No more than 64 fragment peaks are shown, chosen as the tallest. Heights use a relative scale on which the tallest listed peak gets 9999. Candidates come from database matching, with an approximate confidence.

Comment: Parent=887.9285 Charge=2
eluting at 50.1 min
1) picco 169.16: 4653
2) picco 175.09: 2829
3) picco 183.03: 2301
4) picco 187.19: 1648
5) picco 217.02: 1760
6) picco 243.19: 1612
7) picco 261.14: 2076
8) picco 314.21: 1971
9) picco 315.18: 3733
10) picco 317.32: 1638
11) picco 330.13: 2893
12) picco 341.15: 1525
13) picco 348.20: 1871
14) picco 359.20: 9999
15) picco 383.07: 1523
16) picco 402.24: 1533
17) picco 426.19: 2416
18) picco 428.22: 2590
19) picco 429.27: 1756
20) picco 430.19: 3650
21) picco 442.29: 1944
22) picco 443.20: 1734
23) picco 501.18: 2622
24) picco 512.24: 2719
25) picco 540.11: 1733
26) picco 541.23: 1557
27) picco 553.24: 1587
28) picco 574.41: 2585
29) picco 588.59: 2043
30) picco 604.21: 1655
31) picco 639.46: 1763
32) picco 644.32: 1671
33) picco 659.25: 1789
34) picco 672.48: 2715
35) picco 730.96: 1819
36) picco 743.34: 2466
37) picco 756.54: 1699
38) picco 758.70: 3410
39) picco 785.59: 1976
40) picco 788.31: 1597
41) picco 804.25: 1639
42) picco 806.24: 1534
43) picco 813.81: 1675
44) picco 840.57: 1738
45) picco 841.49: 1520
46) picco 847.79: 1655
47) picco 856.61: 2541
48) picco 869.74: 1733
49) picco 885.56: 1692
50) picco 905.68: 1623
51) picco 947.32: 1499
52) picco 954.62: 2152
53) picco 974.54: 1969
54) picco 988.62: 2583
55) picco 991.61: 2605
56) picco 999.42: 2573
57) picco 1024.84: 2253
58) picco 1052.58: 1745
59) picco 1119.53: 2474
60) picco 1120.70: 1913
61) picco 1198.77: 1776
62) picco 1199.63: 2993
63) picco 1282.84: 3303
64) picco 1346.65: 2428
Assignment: ELSVYMFM(ox)VQENLR (high)
Theoretical neutral mass: 1773.8430 Da; Precursor mass error: -0.3 ppm; Matched intensity: 17%; Bond coverage: 9 of 13; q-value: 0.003; Residues the ladder does not order: E1-L2, Y5-M6, Q10-E11, N12-L13
Fragment matches:
175.09  y1+
243.19  b2+
330.13  b3+
402.24  y3+
574.41  b5-H2O+
659.25  y5+
758.70  y6+
905.68  y7+
999.42  b8-H2O+
1052.58  y8+
1346.65  y10+

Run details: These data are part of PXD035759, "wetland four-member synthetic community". The sample: organism: Ruminiclostridium cellulolyticum + Desulfovibrio vulgaris + Methanospirillum hungatei + Methanosaeta concilii; strain: H10 + Hildenborough + JF-1 + GP6; material: cells (quad-culture cell pellet); medium: modified VM medium with 10 g/L cellulose. The proteins underwent trypsin digestion. Tandem mass spectra were obtained on LTQ Orbitrap Elite by means of HCD fragmentation. Fragments were measured at unit resolution, so match them within 0.5 m/z.